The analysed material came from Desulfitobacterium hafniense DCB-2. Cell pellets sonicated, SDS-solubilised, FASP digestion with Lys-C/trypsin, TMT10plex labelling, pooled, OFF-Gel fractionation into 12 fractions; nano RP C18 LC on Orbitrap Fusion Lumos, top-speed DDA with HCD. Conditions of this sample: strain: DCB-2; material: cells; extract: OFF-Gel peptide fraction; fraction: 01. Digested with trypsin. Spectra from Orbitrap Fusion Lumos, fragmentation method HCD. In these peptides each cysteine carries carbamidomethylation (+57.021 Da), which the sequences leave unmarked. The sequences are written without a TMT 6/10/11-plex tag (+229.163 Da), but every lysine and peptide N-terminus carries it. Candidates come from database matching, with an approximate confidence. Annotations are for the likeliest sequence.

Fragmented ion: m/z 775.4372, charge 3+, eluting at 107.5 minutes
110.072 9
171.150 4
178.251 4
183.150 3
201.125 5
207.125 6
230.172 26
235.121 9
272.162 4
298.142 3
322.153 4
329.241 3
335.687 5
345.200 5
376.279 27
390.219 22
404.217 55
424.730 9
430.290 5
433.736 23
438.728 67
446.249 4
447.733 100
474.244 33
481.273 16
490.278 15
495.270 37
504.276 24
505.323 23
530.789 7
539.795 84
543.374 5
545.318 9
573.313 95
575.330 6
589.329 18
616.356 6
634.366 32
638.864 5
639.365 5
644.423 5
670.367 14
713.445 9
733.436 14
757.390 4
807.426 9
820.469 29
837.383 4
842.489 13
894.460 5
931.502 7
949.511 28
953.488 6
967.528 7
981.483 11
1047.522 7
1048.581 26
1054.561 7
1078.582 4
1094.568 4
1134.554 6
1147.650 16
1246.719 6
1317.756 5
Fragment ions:
| m/z | ion |
|---|---|
| 376.28 | y1 +K |
| 505.32 | y2 +E |
| 634.37 | y3 +E |
| 733.44 | y4 +V |
| 820.47 | y5 +S |
| 949.51 | y6 +E |
| 1048.58 | y7 +V |
| 1147.65 | y8 +V |
| 1246.72 | y9 +V |
| 1317.76 | y10 +A |
| 345.20 | b1 +D |
| 474.24 | b2 +E |
| 573.31 | b3 +V |
| 670.37 | b4 +P |
| 807.43 | b5 +H |
| 404.22 | b5^2 |
| 894.46 | b6 +S |
| 447.73 | b6^2 |
| 504.28 | b7^2 +I |
| 1078.58 | b8 +A |
| 539.80 | b8^2 |
| 589.33 | b9^2 +V |
| 638.86 | b10^2 +V |
| 616.36 | y3-18 |
| 931.50 | y6-18 |
| 438.73 | b6-18^2 |
| 495.27 | b7-18^2 |
| 530.79 | b8-18^2 |
| 446.25 | a2 |
| 545.32 | a3 |
| 201.13 | int(SI) |
| 207.13 | int(PH-28) |
| 235.12 | int(PH) |
| 272.16 | int(SIA) |
| 322.15 | int(PHS) |
| 110.07 | H immonium |
| 230.17 | cleaved tag |
| 639.37 | b10^2 13C |
Possible identities: {"DEVPHSIAVVVESVEEK": 0.99}
Modifications: only the fixed ones
Molecular formula: C97[13C]8H172N22[15N]2O34
Calculated mass: 2323.2677 Da
Intensity explained: 81%
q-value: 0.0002
Source protein: GTPase Era (era, B8FUL0)
Position in protein: 211-227
Taxon: Desulfitobacterium hafniense
Neutral mass: 2323.290 Da
Residues the ladder does not order: none